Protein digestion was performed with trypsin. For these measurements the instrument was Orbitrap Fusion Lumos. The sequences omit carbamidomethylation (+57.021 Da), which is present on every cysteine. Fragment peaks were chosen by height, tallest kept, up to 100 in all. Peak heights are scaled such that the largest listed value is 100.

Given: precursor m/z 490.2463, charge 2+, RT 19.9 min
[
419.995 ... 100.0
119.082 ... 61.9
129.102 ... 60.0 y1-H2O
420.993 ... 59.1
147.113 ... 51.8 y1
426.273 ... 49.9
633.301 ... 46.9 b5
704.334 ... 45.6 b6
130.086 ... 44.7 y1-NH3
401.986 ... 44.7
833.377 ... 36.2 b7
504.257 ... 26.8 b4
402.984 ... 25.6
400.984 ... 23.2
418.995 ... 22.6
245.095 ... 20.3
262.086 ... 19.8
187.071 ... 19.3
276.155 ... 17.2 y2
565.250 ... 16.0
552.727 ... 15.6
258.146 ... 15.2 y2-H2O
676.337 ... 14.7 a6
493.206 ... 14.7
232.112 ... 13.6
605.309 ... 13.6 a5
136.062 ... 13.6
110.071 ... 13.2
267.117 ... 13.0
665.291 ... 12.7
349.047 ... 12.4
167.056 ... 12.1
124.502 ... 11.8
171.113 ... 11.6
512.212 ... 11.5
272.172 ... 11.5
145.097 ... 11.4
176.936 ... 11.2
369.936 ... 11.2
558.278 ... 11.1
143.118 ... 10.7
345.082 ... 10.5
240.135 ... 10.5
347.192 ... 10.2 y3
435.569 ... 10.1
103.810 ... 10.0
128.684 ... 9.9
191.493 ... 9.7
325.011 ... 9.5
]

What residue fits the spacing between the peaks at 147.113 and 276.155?
The gap is 129.042, which matches glutamate (E), residue mass 129.043.

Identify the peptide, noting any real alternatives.
RAFEEAEK
ID confidence: probable

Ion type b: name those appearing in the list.
b4, b5, b6 and b7.